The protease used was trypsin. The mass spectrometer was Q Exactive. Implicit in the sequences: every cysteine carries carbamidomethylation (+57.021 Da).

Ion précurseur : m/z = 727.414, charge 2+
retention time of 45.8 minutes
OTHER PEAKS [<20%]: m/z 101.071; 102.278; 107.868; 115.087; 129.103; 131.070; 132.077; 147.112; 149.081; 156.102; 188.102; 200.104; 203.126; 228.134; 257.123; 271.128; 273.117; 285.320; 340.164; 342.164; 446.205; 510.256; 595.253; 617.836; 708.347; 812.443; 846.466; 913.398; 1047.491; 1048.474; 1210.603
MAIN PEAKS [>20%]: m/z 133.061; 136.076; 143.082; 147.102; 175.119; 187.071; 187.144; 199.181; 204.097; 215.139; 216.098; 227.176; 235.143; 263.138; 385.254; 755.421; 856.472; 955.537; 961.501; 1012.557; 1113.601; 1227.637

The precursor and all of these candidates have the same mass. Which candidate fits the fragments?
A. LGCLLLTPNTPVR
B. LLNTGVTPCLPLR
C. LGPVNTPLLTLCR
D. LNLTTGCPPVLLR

B, peptide LLNTGVTPCLPLR.

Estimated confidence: 0.99
Identified fragments:
- y1, 175.119
- internal-NT-CO, 188.102
- a2, 199.181
- internal-NT, 216.098
- b2, 227.176
- internal-LN, 228.134
- internal-NTG, 273.117
- y3, 385.254
- y6, 755.421
- y7, 856.472
- y8, 955.537
- y9, 1012.557
- y10, 1113.601
- y11, 1227.637